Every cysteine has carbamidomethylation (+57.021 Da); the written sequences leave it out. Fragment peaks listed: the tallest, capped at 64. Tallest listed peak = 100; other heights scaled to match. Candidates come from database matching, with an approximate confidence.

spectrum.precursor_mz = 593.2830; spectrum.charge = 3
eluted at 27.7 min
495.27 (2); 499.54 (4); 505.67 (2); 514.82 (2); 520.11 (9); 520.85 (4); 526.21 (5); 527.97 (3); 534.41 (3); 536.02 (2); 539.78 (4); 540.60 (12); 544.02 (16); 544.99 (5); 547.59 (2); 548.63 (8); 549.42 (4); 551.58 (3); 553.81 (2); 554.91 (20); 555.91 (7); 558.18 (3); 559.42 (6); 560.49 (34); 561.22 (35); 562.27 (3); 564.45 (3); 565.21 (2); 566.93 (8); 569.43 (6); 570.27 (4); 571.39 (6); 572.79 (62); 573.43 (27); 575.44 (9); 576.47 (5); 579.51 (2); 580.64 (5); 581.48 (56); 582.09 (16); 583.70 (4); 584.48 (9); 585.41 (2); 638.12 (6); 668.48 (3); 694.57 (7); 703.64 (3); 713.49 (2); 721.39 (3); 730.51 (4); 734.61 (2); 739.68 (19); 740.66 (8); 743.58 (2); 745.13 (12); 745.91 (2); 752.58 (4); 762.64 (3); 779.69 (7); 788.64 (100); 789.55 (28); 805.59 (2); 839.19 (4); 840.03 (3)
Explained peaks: y11²⁺ (745.13); y12²⁺ +S (788.64); y12-H3PO4²⁺ (739.68); b9-H2O²⁺ (554.91); parent-H3PO4³⁺ (560.49)
Interpretation: TTST[Phospho]LQREETFEKK (confidence 50%) or TTS[Phospho]TLQREETFEKK (confidence 35%) or TTSTLQREET[Phospho]FEKK (confidence 10%)
Observed mass: 1776.827 Da

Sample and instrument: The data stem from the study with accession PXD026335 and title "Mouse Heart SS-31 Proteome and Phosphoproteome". Species of origin: Mus musculus. The study asks how aging changes the heart proteome and phosphoproteome in mice, and whether the mitochondria-targeted peptide elamipretide (SS-31) reverses these changes. Hearts from young mice, old mice, and old mice treated with elamipretide for 8 weeks were analysed by label-free shotgun proteomics. Recorded for this sample: material: heart; extract: phosphopeptide enrichment (Fe-IMAC); method: LTQ Orbitrap Velos, CID ion trap MS/MS. Proteolysis: trypsin. Fragmentation was carried out by CID. MS2 resolution: low (0.5 m/z tolerance).